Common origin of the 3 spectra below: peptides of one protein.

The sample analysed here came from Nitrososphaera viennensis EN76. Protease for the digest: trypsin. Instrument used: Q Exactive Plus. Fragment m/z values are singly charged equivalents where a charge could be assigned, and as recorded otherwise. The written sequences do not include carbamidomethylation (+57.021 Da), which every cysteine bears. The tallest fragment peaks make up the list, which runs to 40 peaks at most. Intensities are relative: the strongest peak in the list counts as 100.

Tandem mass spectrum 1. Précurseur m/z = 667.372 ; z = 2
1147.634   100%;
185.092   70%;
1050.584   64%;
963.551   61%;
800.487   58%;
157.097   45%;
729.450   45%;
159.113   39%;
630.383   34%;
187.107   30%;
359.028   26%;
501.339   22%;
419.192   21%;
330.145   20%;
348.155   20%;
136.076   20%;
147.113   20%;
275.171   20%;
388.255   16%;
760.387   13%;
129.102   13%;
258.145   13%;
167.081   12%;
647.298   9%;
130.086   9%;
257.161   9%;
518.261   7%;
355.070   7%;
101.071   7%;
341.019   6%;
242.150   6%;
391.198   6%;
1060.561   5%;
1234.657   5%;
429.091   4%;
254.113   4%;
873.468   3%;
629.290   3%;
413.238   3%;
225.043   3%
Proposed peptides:
1. VSPSYAVELLQK: 0.99
Ion assignments: immonium Q at 101.071 | y1-H2O+ at 129.102 | y1-NH3+ at 130.086 | immonium Y at 136.076 | y1+ at 147.113 | SP-CO internal at 157.097 | a2+ at 159.113 | SP-H2O internal at 167.081 | SP internal at 185.092 | b2+ at 187.107 | LQ internal at 242.150 | y2-H2O+ at 257.161 | y2-NH3+ at 258.145 | y2+ at 275.171 | PSY-H2O internal at 330.145 | PSY internal at 348.155 | y3+ at 388.255 | AVEL internal at 413.238 | PSYA internal at 419.192 | y4+ at 501.339 | PSYAV internal at 518.261 | y5+ at 630.383 | y6+ at 729.450 | y7+ at 800.487 | y8+ at 963.551 | y9+ at 1050.584 | y10+ at 1147.634 | y11+ at 1234.657

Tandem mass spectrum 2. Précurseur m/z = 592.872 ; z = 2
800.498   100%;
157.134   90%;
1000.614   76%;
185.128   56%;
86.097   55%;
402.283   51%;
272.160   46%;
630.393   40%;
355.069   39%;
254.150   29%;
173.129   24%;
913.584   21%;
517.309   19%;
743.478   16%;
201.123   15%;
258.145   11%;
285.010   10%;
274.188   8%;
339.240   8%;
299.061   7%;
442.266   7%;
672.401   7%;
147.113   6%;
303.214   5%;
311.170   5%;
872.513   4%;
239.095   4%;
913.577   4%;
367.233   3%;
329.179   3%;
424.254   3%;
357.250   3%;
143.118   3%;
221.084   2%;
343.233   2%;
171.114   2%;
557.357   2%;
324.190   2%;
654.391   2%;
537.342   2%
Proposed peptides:
1. ALSLGILDVRK: 0.99
Ion assignments: immonium L/I at 86.097 | LG-CO internal at 143.118 | y1+ at 147.113 | a2+ at 157.134 | LG internal at 171.114 | LS-CO internal at 173.129 | b2+ at 185.128 | LS internal at 201.123 | b3-H2O+ at 254.150 | SLG internal at 258.145 | b3+ at 272.160 | y2+ at 303.214 | b4-H2O+ at 367.233 | y3+ at 402.283 | b5-H2O+ at 424.254 | b5+ at 442.266 | y4+ at 517.309 | b6-H2O+ at 537.342 | y10++ at 557.357 | y5+ at 630.393 | y6+ at 743.478 | y7+ at 800.498 | y8+ at 913.584 | y9+ at 1000.614

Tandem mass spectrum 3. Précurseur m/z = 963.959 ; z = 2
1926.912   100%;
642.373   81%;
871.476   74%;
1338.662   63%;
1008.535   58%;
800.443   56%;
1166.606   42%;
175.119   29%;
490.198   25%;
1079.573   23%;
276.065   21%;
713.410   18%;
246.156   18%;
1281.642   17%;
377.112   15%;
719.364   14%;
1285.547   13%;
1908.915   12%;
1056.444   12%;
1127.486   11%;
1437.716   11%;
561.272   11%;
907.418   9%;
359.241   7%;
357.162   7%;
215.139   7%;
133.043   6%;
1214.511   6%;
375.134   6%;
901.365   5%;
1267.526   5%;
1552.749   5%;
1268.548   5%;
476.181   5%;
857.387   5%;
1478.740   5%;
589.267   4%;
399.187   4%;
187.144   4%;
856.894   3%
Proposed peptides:
1. LTCDVGDSAHASAPWLAR: 0.99
Ion assignments: immonium C(cam) at 133.043 | y1+ at 175.119 | a2+ at 187.144 | b2+ at 215.139 | y2+ at 246.156 | CD internal at 276.065 | b3-H2O+ at 357.162 | y3+ at 359.241 | CDV internal at 375.134 | TCD internal at 377.112 | TCDV internal at 476.181 | b4+ at 490.198 | a5+ at 561.272 | b5+ at 589.267 | y5+ at 642.373 | y6+ at 713.410 | y14++ at 719.364 | y7+ at 800.443 | y16++ at 856.894 | y8+ at 871.476 | b9-H2O+ at 901.365 | y17++ at 907.418 | y9+ at 1008.535 | b10+ at 1056.444 | y10+ at 1079.573 | b11+ at 1127.486 | y11+ at 1166.606 | b12+ at 1214.511 | b13-H2O+ at 1267.526 | y12+ at 1281.642 | b13+ at 1285.547 | y13+ at 1338.662 | y14+ at 1437.716 | y15+ at 1552.749 | parent+ at 1926.912

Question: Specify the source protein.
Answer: Putative [LysW]-lysine/[LysW]-ornithine hydrolase (lysK, A0A060HLK9).

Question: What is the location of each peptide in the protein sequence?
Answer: VSPSYAVELLQK (2-13), LTCDVGDSAHASAPWLAR (165-182), ALSLGILDVRK (290-300).

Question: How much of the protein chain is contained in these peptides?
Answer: Residues covered: 41; residues in the protein: 381; coverage: 11%.